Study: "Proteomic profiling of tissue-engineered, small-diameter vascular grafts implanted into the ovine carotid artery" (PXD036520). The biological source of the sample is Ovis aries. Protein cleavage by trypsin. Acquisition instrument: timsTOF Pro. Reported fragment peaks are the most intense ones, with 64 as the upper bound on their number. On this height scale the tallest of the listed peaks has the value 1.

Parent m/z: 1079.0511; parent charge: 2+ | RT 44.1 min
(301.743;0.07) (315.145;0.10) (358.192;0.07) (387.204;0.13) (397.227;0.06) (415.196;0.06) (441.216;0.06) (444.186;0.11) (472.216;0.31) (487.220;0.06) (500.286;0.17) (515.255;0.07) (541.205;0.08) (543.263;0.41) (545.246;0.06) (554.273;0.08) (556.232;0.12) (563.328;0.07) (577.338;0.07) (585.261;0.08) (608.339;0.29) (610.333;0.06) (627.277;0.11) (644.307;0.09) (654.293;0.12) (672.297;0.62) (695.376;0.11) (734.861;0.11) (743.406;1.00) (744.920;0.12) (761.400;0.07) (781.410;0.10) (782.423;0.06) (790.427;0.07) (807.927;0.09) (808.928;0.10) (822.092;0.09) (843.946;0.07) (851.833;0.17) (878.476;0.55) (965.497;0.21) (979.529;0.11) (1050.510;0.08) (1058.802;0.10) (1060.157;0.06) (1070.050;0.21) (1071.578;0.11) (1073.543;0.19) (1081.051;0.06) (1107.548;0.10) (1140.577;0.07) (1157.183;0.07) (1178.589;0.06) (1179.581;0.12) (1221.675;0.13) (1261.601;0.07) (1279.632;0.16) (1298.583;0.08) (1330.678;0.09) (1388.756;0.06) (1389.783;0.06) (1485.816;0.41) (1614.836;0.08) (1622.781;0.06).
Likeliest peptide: DIWGAEPPALQTPPPSLPRD
Confidence: firm, 99%
Not ruled out: none in contention
Molecular formula: C98H149N25O30; Calculated monoisotopic mass: 2156.0902 Da; Matched intensity: 60%; Measured neutral mass: 2156.088 Da; Stretches of unproven order: D1-W3, P8-L10, P14-S16, P18-D20
Peaks accounted for:
387.204 → y3+
500.286 → y4+
781.410 → y7+
878.476 → y8+
979.529 → y9+
1388.756 → y13+
1485.816 → y14+
743.406 → y14++
1614.836 → y15+
807.927 → y15++
415.196 → b3+
472.216 → b4+
543.263 → b5+
672.297 → b6+
1050.510 → b10+
1178.589 → b11+
1279.632 → b12+
654.293 → b6-H2O+
1261.601 → b12-H2O+
644.307 → a6+
1070.050 → parent-H2O++
315.145 → int(WGA)
444.186 → int(WGAE)
608.339 → int(PPALQT)